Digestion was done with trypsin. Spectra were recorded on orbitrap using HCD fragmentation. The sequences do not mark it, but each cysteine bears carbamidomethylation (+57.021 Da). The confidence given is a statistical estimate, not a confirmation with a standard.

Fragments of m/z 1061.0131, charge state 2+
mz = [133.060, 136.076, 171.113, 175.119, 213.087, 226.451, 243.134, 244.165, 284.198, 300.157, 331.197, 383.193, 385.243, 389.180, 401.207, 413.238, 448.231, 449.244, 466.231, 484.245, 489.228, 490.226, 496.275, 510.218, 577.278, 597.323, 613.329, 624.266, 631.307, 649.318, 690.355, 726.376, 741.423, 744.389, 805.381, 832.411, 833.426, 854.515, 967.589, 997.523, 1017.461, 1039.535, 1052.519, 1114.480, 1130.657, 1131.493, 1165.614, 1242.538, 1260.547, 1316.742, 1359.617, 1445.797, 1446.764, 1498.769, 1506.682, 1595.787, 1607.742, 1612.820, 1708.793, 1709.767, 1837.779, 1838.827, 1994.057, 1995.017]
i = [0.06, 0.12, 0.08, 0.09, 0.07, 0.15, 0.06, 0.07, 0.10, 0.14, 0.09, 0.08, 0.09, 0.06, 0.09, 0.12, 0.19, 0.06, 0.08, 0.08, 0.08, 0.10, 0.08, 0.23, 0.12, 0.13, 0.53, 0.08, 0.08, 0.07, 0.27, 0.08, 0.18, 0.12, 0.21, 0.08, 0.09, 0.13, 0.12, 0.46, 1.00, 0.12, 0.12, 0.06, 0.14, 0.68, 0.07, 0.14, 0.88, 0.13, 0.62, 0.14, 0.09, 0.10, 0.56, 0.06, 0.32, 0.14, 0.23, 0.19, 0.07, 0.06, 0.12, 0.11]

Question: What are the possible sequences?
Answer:
  LGIETTFVENPDDLESWR: 99%

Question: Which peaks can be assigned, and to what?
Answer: 171.113 b2; 175.119 y1; 213.087 internal-PD; 243.134 internal-IE; 284.198 b3; 300.157 internal-GIE; 385.243 a4; 413.238 b4; 448.231 y3; 490.226 internal-FVEN; 496.275 b5-H2O; 577.278 y4; 597.323 b6-H2O; 690.355 y5; 744.389 b7-H2O; 805.381 y6; 1017.461 y8; 1114.480 y9-NH3; 1131.493 y9; 1242.538 y10-H2O; 1260.547 y10; 1359.617 y11; 1506.682 y12; 1607.742 y13; 1708.793 y14

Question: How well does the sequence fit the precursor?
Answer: With a calculated m/z of 1061.0104, the error comes to +2.6 ppm.